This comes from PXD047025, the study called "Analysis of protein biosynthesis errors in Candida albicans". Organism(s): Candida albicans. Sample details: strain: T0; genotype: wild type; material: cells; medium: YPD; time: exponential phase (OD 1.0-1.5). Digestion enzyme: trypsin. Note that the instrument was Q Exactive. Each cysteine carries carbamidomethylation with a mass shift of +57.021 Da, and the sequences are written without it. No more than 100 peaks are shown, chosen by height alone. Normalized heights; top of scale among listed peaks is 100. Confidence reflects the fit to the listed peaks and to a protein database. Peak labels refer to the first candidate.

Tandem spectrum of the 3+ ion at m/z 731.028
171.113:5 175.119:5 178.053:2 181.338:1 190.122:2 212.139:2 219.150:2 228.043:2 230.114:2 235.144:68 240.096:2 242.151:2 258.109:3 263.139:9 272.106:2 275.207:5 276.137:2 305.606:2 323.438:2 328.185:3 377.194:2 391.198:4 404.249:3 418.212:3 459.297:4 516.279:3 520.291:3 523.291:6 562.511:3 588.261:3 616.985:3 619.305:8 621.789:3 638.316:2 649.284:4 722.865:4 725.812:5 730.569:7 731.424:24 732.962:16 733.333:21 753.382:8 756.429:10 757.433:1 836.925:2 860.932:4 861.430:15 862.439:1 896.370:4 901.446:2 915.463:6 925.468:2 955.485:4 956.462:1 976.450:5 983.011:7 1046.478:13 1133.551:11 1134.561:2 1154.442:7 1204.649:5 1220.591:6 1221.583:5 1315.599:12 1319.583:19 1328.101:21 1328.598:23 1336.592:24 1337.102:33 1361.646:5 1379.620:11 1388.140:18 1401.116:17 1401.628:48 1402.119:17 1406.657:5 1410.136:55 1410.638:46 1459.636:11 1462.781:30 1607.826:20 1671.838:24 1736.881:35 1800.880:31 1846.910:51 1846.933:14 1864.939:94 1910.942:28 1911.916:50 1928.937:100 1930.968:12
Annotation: 235.144: a2, 263.139: b2, 275.207: y2, 377.194: y6(2+), 391.198: b3, 523.291: y4, 753.382: y6, 956.462: y16-17(2+), 1671.838: y14, 1736.881: y15-64, 1800.880: y15, 1864.939: y16-64, 1910.942: y16-18, 1911.916: y16-17, 1928.937: y16
ID: YVQENYIRGDSLTETM[Oxidation]KK
Posterior probability: 90%
Matched intensity: 38%
Backbone bonds with an ion: 6 of 17
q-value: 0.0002
From protein: Gcf1p (GCF1, Q59QB8)
Stretches of unproven order: Y1-V2, N5-L12, T13-E14, T15-M16